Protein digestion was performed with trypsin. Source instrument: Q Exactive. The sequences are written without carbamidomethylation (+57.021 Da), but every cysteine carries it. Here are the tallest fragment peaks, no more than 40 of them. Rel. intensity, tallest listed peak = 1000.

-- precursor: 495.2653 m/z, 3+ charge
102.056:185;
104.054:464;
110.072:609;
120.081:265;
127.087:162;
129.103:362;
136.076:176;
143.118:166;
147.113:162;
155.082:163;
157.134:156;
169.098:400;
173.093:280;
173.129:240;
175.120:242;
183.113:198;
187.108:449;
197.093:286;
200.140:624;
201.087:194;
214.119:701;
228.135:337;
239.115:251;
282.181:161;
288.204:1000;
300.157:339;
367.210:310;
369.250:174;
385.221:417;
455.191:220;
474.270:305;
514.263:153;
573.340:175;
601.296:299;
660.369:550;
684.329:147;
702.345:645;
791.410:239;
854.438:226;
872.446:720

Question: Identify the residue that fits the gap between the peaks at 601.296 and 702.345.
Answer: A gap of 101.049 fits threonine (T), residue mass 101.048.

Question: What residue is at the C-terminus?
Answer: K, that is, lysine.

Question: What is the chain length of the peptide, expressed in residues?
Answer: The peptide has 14 residues.

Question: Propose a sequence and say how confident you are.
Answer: {"VNLADVGLTSEHTK": "almost certain"}

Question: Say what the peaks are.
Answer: 102.056 E immonium, 110.072 H immonium, 129.103 y1-H2O, 147.113 y1, 197.093 b2-NH3, 214.119 b2, 300.157 int. LAD, 367.210 y3-H2O, 385.221 y3, 455.191 int. TSEH, 514.263 y4, 601.296 y5, 684.329 y6-H2O, 702.345 y6, 854.438 y8-H2O, 872.446 y8
Further peaks fit a co-eluting peptide: EAMSVADLR (2+, m/z 496.25): 175.120 y1, 201.087 b2, 288.204 y2, 474.270 y4, 573.340 y5, 660.369 y6, 791.410 y7